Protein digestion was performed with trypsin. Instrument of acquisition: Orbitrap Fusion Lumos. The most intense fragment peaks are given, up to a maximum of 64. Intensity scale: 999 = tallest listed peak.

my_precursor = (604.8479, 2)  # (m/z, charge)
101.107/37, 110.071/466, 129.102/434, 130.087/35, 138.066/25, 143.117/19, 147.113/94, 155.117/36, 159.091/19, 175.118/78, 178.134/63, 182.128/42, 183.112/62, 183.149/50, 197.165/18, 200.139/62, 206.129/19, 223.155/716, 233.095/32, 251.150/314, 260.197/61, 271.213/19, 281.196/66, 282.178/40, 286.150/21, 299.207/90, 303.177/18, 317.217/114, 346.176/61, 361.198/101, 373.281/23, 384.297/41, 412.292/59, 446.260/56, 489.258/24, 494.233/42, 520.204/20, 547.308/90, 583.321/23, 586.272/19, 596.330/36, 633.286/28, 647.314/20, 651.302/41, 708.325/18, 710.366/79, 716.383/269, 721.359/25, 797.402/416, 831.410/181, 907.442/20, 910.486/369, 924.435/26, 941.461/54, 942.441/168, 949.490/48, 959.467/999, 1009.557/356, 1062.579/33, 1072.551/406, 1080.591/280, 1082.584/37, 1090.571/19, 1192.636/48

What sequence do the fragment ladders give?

At charge 2+, a precursor m/z of 604.8479 gives a neutral mass of 1207.681 Da.

The y ladder begins at 19.018 (water plus a proton) and is read from the C-terminus:
y1 147.113: +128.095 = K
y2 260.197: +113.084 = L/I
y3 317.217: +57.020 = G
y4 446.260: +129.043 = E
y5 547.308: +101.048 = T
y6 710.366: +163.058 = Y
y7 797.402: +87.036 = S
y8 910.486: +113.084 = L/I
y9 1009.557: +99.071 = V
y10 1080.591: +71.034 = A
Remaining mass between the last y ion and MH+: 128.10 = K

Beginning at a proton (1.007), read the b ions from the N-terminus:
b2 200.139: +199.132 = maybe A + K; order not shown
b3 299.207: +99.068 = V
b4 412.292: +113.085 = L/I
b ion 949.490: +537.198 = an unresolved gap
b ion 1062.579: +113.089 = L/I
The whole peptide (MH+ - H2O) lies 128.10 above the last b ion, matching K

The match is KAVISYTEGLK (calculated mass 1207.681 Da). The ladders do not distinguish L from I.

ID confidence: 99%
Peaks accounted for:
| m/z | ion |
|---|---|
| 147.113 | y1 |
| 260.197 | y2 |
| 317.217 | y3 |
| 446.260 | y4 |
| 547.308 | y5 |
| 710.366 | y6 |
| 797.402 | y7 |
| 910.486 | y8 |
| 1009.557 | y9 |
| 1080.591 | y10 |
| 200.139 | b2 |
| 299.207 | b3 |
| 412.292 | b4 |
| 949.490 | b9 |
| 1062.579 | b10 |
| 129.102 | y1-H2O |
| 130.087 | y1-NH3 |
| 182.128 | b2-H2O |
| 183.112 | b2-NH3 |
| 281.196 | b3-H2O |
| 282.178 | b3-NH3 |
| 101.107 | a1 |
| 271.213 | a3 |
| 384.297 | a4 |
| 596.330 | prec-NH3(2+) |